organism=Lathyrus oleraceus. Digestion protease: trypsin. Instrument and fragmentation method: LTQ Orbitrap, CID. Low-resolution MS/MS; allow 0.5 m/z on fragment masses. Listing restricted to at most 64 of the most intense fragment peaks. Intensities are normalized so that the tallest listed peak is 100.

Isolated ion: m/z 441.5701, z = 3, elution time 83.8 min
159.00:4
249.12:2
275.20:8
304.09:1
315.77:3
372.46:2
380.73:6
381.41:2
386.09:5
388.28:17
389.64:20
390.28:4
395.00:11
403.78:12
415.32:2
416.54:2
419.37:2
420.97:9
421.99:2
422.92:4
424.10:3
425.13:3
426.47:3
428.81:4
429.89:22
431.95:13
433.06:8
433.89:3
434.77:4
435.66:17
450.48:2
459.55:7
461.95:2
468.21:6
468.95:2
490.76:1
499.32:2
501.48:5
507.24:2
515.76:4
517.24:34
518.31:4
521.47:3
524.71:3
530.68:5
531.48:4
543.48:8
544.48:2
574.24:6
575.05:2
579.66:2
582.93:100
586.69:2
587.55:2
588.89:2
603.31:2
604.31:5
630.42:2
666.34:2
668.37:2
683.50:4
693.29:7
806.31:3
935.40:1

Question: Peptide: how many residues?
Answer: 12 residues.

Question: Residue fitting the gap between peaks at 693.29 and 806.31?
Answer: The match is leucine or isoleucine (L/I): gap 113.02, residue mass 113.08.

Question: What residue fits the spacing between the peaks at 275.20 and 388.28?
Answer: Taking the difference yields 113.08, in agreement with leucine or isoleucine (L/I), residue mass 113.08.

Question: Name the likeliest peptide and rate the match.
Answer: GTYKENIEIGAK
Confidence in the match: 99%

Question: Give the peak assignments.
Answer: {"y3": 275.20, "y4": 388.28, "y5": 517.24, "y6 2+": 315.77, "y9 2+": 501.48, "y10 2+": 582.93, "b2": 159.00, "b6": 693.29, "b7": 806.31, "b7 2+": 403.78, "b8": 935.40, "b8 2+": 468.21, "b9 2+": 524.71, "y5-H2O": 499.32, "b9-H2O 2+": 515.76, "b7-H2O 2+ or b7-NH3 2+": 395.00, "precursor-H2O 3+": 435.66, "y5 13C": 518.31}